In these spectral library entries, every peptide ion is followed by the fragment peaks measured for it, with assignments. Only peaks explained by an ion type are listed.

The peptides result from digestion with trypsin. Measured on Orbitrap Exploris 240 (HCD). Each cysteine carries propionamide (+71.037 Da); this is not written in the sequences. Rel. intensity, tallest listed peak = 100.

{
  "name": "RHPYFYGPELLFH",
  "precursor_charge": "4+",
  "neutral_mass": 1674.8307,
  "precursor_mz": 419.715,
  "msms": [[155.081,9,"int. GP"],[156.076,100,"y1"],[199.107,8,"int. PE-CO"],[199.180,4,"int. LL-CO"],[227.102,13,"int. PE"],[227.175,4,"int. LL"],[233.129,6,"int. PY-CO"],[243.135,5,"int. EL"],[261.122,4,"int. PY"],[277.142,3,"b2-NH3"],[277.645,23,"b4^2"],[285.133,11,"y2-H2O"],[294.167,24,"b2"],[303.144,35,"y2"],[340.187,4,"int. PEL"],[351.179,27,"b5^2"],[363.223,4,"a3"],[368.163,4,"int. FYG"],[369.202,4,"y6-H2O^2"],[432.711,11,"b6^2"],[461.222,35,"b7^2"],[529.311,13,"y4"],[554.283,33,"b4"],[640.343,13,"y5-H2O"],[658.353,4,"y5"],[673.351,12,"a5"],[701.351,43,"b5"],[836.415,4,"a6"],[864.407,3,"b6"],[921.438,16,"b7"]]
}
Match confidence: near certain, 99%

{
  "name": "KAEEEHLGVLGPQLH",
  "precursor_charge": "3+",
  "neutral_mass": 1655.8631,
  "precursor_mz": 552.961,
  "msms": [[156.077,100,"y1"],[269.162,22,"y2"],[362.667,27,"b6^2"],[396.223,13,"int. LGPQ"],[447.722,37,"b8^2"],[494.270,19,"y4"],[497.258,12,"b9^2"],[535.805,11,"y10^2"],[551.294,39,"y5"],[587.268,12,"b5"],[664.378,28,"y6"],[820.469,27,"y8"]]
}
Match confidence: near certain, 99%

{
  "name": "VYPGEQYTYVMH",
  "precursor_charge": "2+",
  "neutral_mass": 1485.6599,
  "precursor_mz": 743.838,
  "msms": [[155.081,23,"int. PG"],[156.076,100,"y1"],[235.144,50,"a2"],[263.139,10,"b2"],[284.124,22,"int. PGE"],[287.116,29,"y2"],[386.186,9,"y3"],[412.180,19,"int. PGEQ"],[549.247,10,"y4"],[575.247,11,"int. PGEQY"],[604.265,9,"y10-NH3^2"],[612.771,62,"y10^2"],[650.294,13,"y5"],[813.354,17,"y6"],[924.395,6,"y7-NH3"],[938.420,21,"b8"],[1070.466,13,"y8"],[1127.481,18,"y9"],[1224.531,24,"y10"]]
}
Match confidence: near certain, 99%

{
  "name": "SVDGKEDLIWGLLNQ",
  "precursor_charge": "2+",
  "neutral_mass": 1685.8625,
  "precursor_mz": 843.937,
  "msms": [[159.092,30,"Imm-W"],[159.113,34,"a2"],[171.113,7,"int. GL"],[186.124,5,"int. GK"],[187.107,14,"b2"],[201.123,5,"int. DL-CO"],[227.176,6,"int. LI"],[228.134,17,"int. LN"],[229.116,7,"int. DL"],[243.109,9,"y2-H2O"],[244.090,48,"y2-NH3"],[261.120,100,"y2"],[284.198,9,"int. GLL"],[374.203,26,"y3"],[398.238,6,"int. GLLN"],[470.277,12,"int. LIWG"],[487.251,7,"b5"],[527.288,6,"y5-NH3"],[598.281,5,"b6-H2O"],[600.801,21,"b11^2"],[616.293,12,"b6"],[657.342,7,"b12^2"],[713.358,7,"y6-NH3"],[730.387,27,"y6"],[826.398,10,"b8-H2O"],[929.497,9,"a9"],[939.475,11,"b9-H2O"],[957.485,54,"b9"],[1115.571,6,"a10"],[1143.568,16,"b10"],[1200.588,40,"b11"],[1285.687,6,"a12"],[1313.674,29,"b12"],[1426.751,12,"b13"],[1427.763,12,"b13 M+1"]]
}
Match confidence: near certain, 99%

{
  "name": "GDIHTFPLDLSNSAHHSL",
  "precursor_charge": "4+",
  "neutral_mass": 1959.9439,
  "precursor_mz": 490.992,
  "msms": [[201.123,100,"y2-H2O"],[326.171,24,"int. PLD"],[356.194,21,"y3"],[375.683,10,"b7-H2O^2"],[384.688,13,"b7^2"],[417.699,8,"y8-H2O^2"],[423.203,8,"b4"],[426.703,18,"y8^2"],[483.244,13,"y9^2"],[493.253,13,"y4"],[506.236,14,"b5-H2O"],[524.244,16,"b5"],[540.758,22,"y10^2"],[643.319,10,"a6"],[651.327,14,"y6"],[653.304,39,"b6-H2O"],[671.314,41,"b6"],[834.380,11,"y8-H2O"],[852.396,34,"y8"]]
}
Match confidence: near certain, 99%

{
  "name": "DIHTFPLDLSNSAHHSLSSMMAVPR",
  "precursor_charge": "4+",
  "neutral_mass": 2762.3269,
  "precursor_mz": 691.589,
  "msms": [[201.123,97,"a2"],[251.150,38,"int. IH"],[255.144,21,"y2-NH3"],[272.171,51,"y2"],[326.172,28,"int. PLD"],[356.176,26,"b6^2"],[366.178,39,"b3"],[371.240,24,"y3"],[442.273,98,"y4"],[467.223,30,"b4"],[573.318,100,"y5"],[596.283,52,"b5-H2O"],[614.296,57,"b5"],[683.347,21,"a6"],[704.353,29,"y6"],[711.346,18,"b6"],[791.388,20,"y7"],[812.886,27,"y15^2"],[856.401,55,"y16^2"],[878.422,50,"y8"],[939.456,74,"b8"],[970.458,25,"y18^2"],[991.515,18,"y9"],[1021.478,17,"b19-H2O^2"],[1052.534,17,"b9"],[1078.534,34,"y10"],[1215.599,26,"y11"]]
}
Match confidence: near certain, 99%